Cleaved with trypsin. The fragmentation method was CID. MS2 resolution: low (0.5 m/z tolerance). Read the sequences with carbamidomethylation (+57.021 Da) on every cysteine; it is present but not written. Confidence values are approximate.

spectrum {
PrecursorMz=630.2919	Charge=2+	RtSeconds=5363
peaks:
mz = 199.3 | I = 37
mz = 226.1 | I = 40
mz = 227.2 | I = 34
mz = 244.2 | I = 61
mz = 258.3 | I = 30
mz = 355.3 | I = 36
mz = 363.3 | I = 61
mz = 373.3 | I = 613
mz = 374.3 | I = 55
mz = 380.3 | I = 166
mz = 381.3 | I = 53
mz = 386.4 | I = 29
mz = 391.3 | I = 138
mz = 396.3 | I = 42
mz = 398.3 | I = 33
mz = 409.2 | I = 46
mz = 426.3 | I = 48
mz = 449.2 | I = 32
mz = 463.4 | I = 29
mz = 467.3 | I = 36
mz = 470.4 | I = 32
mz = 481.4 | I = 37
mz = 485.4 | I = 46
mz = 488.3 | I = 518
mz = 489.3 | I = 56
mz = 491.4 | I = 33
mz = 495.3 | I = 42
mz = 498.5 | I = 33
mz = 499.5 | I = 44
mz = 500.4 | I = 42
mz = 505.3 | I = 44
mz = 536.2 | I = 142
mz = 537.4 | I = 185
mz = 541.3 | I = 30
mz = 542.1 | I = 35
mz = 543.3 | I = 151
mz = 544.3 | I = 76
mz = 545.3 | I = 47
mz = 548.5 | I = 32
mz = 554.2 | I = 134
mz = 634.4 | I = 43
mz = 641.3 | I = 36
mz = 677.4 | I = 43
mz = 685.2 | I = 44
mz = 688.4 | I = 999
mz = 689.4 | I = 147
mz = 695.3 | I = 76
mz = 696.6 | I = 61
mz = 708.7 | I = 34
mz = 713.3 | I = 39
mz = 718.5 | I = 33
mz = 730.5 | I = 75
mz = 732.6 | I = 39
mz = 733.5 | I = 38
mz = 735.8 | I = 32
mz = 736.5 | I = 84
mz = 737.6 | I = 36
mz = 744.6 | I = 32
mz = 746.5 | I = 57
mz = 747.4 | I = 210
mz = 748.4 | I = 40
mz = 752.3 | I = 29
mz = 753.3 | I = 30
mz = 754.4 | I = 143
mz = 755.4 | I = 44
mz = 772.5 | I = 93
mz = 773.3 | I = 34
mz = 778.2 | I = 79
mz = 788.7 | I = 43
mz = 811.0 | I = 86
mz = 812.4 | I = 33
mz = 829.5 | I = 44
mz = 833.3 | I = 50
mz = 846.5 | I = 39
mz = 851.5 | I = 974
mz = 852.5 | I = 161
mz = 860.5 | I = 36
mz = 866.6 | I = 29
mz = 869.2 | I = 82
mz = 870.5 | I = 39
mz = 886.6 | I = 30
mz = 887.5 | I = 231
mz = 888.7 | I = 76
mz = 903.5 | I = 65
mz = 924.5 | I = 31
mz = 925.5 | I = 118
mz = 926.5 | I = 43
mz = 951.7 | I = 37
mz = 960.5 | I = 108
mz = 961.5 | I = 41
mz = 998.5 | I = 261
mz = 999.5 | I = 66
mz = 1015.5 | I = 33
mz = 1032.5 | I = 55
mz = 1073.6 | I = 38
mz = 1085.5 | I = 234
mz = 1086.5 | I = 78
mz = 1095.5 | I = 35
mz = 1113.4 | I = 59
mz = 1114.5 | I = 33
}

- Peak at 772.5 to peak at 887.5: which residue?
  The spacing comes out at 115.0. That corresponds to aspartate (D), residue mass 115.0.

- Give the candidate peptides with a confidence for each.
  SSSFYSLDPEK
How sure: secure
Other candidates: none in contention

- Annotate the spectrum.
    373.3 y3 +PEK
  488.3 y4 +D
  688.4 y6 +SL
  851.5 y7 +Y
  998.5 y8 +F
  1085.5 y9 +S
  543.3 y9²⁺
  409.2 b4
  772.5 b7 +YSL
  887.5 b8 +D
  1113.4 b10 +PE
  244.2 b3-H2O
  391.3 b4-H2O
  554.2 b5-H2O
  641.3 b6-H2O
  754.4 b7-H2O
  1095.5 b10-H2O
  374.3 y3 M+1
  489.3 y4 M+1
  689.4 y6 M+1
  755.4 b7-H2O M+1
  773.3 b7 M+1
  852.5 y7 M+1
  999.5 y8 M+1
  1086.5 y9 M+1
  1114.5 b10 M+1

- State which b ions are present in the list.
  b4, b7, b8 and b10.

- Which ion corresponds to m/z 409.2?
  Assignment for m/z 409.2: b4, i.e. the first 4 residues (SSSF), charge 1+.

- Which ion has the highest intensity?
  m/z 688.4 is identified as y6, representing the last 6 residues (SLDPEK), charge 1+.